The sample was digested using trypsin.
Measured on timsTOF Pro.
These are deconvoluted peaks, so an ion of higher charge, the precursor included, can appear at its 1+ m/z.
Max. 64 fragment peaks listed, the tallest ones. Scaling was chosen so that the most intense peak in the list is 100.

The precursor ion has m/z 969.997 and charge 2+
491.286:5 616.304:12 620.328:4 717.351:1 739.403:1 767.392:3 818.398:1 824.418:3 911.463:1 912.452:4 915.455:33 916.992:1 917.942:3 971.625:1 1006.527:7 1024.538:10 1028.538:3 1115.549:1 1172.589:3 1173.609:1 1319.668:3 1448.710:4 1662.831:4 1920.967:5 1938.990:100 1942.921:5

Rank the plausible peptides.
1) YIK[hydroxyisobutyryl]EFGSLPTTPSEQR (0.90)

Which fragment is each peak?
ion	m/z
y5	616.30
y6	717.35
y7	818.40
y8	915.46
y9	1028.54
y11	1172.59
y12	1319.67
y13	1448.71
y14	1662.83
b3	491.29
b4	620.33
b5	767.39
b6	824.42
b8	1024.54
b8-H2O	1006.53
a5	739.40
precursor	1938.99

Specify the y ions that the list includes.
y5, y6, y7, y8, y9, y11, y12, y13 and y14.